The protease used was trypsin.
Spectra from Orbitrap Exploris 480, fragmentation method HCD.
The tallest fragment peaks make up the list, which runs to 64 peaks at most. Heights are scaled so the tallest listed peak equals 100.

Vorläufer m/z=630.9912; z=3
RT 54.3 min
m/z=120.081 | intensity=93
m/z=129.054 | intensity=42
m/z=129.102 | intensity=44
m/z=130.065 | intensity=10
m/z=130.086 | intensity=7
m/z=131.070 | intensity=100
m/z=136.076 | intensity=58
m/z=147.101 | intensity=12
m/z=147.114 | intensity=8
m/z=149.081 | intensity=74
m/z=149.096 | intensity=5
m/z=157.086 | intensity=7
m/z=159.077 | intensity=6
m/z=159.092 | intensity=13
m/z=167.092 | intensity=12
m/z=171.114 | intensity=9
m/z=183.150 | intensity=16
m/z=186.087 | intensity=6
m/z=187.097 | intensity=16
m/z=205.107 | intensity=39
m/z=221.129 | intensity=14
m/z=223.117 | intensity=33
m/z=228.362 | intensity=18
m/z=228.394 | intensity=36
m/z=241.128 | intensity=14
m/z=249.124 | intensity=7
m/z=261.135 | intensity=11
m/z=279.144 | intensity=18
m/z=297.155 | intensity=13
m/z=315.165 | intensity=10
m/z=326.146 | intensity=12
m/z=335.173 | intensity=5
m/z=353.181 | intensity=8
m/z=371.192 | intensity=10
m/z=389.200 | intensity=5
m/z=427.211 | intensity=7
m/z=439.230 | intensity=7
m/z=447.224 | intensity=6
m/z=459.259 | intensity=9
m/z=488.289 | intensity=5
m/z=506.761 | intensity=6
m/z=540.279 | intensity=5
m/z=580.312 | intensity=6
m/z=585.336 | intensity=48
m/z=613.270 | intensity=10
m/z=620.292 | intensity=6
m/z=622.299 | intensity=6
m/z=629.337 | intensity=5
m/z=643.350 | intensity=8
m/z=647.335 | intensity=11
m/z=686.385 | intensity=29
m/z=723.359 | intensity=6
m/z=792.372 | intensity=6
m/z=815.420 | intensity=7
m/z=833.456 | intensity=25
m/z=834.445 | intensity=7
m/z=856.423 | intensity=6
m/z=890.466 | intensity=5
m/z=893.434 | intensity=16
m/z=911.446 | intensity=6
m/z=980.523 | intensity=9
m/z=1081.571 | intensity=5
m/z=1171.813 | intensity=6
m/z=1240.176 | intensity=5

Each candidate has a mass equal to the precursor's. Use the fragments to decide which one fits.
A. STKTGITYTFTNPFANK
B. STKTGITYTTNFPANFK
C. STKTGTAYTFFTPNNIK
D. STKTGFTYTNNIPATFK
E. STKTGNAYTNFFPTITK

Answer C: STKTGTAYTFFTPNNIK. The counts of b and y ions that match are 2 for A, 2 for B, 10 for C, 3 for D and 2 for E.

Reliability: confident, 99%
What each peak is:
- 147.11: y1
- 488.29: y4
- 585.34: y5
- 686.39: y6
- 833.46: y7
- 980.52: y8
- 1081.57: y9
- 159.09: b3^2+
- 647.34: b7
- 911.45: b9
- 129.10: y1-H2O
- 130.09: y1-NH3
- 629.34: b7-H2O
- 315.17: b7-H2O^2+
- 893.43: b9-H2O
- 447.22: b9-H2O^2+
- 326.15: internal PNN
- 439.23: internal PNNI
- 120.08: Imm-F
- 136.08: Imm-Y